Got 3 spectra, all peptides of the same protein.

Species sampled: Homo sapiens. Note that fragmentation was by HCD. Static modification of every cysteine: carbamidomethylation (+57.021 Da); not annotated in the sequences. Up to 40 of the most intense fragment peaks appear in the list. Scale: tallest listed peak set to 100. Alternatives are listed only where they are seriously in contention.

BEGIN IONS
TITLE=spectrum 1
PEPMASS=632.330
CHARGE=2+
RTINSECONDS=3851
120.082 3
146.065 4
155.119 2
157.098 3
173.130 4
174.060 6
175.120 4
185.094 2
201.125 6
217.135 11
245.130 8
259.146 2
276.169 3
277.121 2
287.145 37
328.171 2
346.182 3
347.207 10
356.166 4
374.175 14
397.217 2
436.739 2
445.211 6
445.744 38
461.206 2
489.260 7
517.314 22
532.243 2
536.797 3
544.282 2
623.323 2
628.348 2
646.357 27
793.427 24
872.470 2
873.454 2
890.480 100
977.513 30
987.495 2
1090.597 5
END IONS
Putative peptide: [Acetyl]-MLSPFEAVATR - 0.99
Identified fragments: 120.08: F immonium | 146.07: a1 | 157.10: SP-CO internal | 173.13: LS-CO internal | 174.06: b1 | 175.12: y1 | 185.09: SP internal | 201.13: LS internal | 217.14: PF-CO internal | 245.13: PF internal | 259.15: a2 | 276.17: y2 | 277.12: FE internal | 287.15: b2 | 346.18: a3 | 347.21: y3 | 356.17: b3-H2O | 374.18: b3 | 397.22: y7++ | 436.74: y8-H2O++ | 445.21: PFEA internal | 445.74: y8++ | 461.21: SPFE internal | 489.26: y9++ | 517.31: y5 | 536.80: y10-H2O++ | 544.28: PFEAV internal | 623.32: parent-H2O++ | 628.35: y6-H2O | 646.36: y6 | 793.43: y7 | 872.47: y8-H2O | 873.45: y8-NH3 | 890.48: y8 | 977.51: y9 | 1090.60: y10

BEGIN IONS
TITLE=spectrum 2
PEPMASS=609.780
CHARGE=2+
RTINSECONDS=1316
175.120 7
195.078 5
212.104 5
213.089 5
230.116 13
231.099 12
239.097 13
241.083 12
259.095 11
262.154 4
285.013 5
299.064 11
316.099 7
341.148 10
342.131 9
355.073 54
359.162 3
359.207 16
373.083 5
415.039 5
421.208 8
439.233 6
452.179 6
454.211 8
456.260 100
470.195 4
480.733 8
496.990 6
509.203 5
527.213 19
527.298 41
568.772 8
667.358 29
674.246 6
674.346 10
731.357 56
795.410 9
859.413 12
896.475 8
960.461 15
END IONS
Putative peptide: EETQGM[Oxidation]APPSR - 0.99
Identified fragments: 175.12: y1 | 212.10: TQ-H2O internal | 230.12: TQ internal | 231.10: a2 | 241.08: b2-H2O | 259.10: b2 | 262.15: y2 | 341.15: ETQ-H2O internal | 342.13: b3-H2O | 359.16: ETQ internal | 359.21: y3 | 421.21: y8-H2O++ | 439.23: y4-NH3 | 456.26: y4 | 470.20: b4-H2O | 480.73: y9++ | 527.21: b5-H2O | 527.30: y5 | 667.36: y7-CH4SO | 674.25: b6-H2O | 731.36: y7 | 859.41: y8 | 960.46: y9

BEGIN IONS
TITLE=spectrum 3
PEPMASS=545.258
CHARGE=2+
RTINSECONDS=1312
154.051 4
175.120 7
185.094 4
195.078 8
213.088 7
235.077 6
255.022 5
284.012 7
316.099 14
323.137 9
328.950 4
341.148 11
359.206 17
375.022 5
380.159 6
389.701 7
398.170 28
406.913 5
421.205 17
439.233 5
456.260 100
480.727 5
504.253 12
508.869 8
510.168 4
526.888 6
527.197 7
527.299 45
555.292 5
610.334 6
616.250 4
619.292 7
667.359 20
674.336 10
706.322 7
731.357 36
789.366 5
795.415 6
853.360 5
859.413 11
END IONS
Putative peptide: ETQGM[Oxidation]APPSR - 0.99
Identified fragments: 175.12: y1 | 185.09: PS internal | 213.09: b2-H2O | 341.15: b3-H2O | 359.21: y3 | 398.17: b4-H2O | 421.21: y8-H2O++ | 439.23: y4-NH3 | 456.26: y4 | 527.30: y5 | 610.33: y6-CH4SO | 616.25: b6-H2O | 667.36: y7-CH4SO | 674.34: y6 | 731.36: y7 | 795.42: y8-CH4SO | 859.41: y8

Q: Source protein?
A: HAUS augmin-like complex subunit 8 (HAUS8, Q9BT25).

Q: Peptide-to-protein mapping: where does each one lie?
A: MLSPFEAVATR (218-228), EETQGMAPPSR (335-345), ETQGMAPPSR (336-345).

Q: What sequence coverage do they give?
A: 22 of 410 amino acid residues (5%).